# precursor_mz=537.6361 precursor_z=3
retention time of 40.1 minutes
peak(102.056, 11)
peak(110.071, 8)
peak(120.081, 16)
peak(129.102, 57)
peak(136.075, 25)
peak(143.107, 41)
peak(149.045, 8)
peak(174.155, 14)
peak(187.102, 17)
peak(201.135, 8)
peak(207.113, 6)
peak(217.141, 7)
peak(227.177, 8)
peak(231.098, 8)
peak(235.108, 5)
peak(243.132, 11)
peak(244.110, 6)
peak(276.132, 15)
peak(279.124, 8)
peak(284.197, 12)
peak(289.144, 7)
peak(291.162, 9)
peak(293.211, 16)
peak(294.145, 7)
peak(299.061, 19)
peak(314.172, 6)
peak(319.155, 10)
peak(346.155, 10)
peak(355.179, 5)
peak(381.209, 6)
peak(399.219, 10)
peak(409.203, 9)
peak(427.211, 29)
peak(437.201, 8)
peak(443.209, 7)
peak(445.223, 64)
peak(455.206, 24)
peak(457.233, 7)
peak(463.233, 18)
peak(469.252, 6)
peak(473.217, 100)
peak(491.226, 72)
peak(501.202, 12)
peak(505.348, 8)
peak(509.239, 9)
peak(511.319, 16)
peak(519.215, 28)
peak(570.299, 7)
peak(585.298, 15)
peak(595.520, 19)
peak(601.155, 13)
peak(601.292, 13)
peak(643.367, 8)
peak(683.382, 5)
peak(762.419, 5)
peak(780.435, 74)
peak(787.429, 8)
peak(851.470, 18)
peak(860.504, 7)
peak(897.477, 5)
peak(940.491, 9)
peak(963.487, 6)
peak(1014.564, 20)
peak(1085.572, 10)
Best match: GILIEAYAPLTHGQK
P(correct): 99%
Mods: none
Molecular formula: C74H119N19O21
Precursor error: +2.3 ppm
Intensity explained: 23%
Cleavages seen: 7 of 14
Fragment matches:
- y4, 469.25
- y5, 570.30
- y6, 683.38
- y7, 780.44
- y8, 851.47
- y10, 1085.57
- b3, 284.20
- y1-H2O, 129.10
- y7-H2O, 762.42
- immonium E, 102.06
- immonium H, 110.07
- immonium Y, 136.08

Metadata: The proteins were cleaved with trypsin.